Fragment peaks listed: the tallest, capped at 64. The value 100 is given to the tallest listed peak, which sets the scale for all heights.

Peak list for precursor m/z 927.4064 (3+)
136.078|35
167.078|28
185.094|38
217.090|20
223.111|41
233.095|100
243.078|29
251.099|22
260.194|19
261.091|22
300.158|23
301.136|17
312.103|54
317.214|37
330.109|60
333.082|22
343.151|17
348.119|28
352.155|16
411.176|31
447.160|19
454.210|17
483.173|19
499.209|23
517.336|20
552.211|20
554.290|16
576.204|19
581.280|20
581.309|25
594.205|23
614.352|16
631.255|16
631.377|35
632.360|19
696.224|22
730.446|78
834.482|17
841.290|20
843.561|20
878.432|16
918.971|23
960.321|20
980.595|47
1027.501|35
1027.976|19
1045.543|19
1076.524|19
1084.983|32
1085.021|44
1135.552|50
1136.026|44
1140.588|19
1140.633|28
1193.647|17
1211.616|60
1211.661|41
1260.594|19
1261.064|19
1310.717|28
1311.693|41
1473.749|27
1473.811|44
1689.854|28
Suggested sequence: EMSYTN[+0.9840]GC[+57.0215]FSEYVAC[+57.0215]HIVNSLGLK
Reliability: 99%
Elemental formula: C120H182N30O40S3
Calculated monoisotopic mass: 2779.2292 Da
Matched intensity: 48%
Bonds covered: 17 of 23
Protein's organism: Helicobacter pylori
Observed mass: 2779.197 Da
Residues whose order the peaks leave open: E1-M2, G7-C8, S10-E11, H16-I17, S20-L21, L23-K24
Fragment assignments:
136.078|35 [Y immonium]
167.078|28 [none]
185.094|38 [none]
217.090|20 [none]
223.111|41 [none]
233.095|100 [a2]
243.078|29 [b2-H2O]
251.099|22 [none]
260.194|19 [y2]
261.091|22 [b2]
300.158|23 [none]
301.136|17 [none]
312.103|54 [none]
317.214|37 [y3]
330.109|60 [b3-H2O]
333.082|22 [none]
343.151|17 [none]
348.119|28 [b3]
352.155|16 [int SYT]
411.176|31 [none]
447.160|19 [none]
454.210|17 [none]
483.173|19 [none]
499.209|23 [none]
517.336|20 [y5]
552.211|20 [none]
554.290|16 [none]
576.204|19 [none]
581.280|20 [none]
581.309|25 [none]
594.205|23 [none]
614.352|16 [y6-NH3]
631.255|16 [none]
631.377|35 [y6]
632.360|19 [none]
696.224|22 [none]
730.446|78 [y7]
834.482|17 [none]
841.290|20 [none]
843.561|20 [none]
878.432|16 [none]
918.971|23 [y16++]
960.321|20 [none]
980.595|47 [y9]
1027.501|35 [y18++]
1027.976|19 [none]
1045.543|19 [none]
1076.524|19 [none]
1084.983|32 [none]
1085.021|44 [y19++]
1135.552|50 [y20++]
1136.026|44 [none]
1140.588|19 [none]
1140.633|28 [y10]
1193.647|17 [y11-H2O]
1211.616|60 [none]
1211.661|41 [y11]
1260.594|19 [y22++]
1261.064|19 [none]
1310.717|28 [y12]
1311.693|41 [none]
1473.749|27 [none]
1473.811|44 [y13]
1689.854|28 [y15]

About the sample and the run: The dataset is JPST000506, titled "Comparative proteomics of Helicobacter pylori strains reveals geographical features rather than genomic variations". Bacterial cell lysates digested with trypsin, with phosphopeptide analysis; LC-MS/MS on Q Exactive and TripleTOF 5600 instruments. Sample details: organism: Helicobacter pylori. The protease used was trypsin.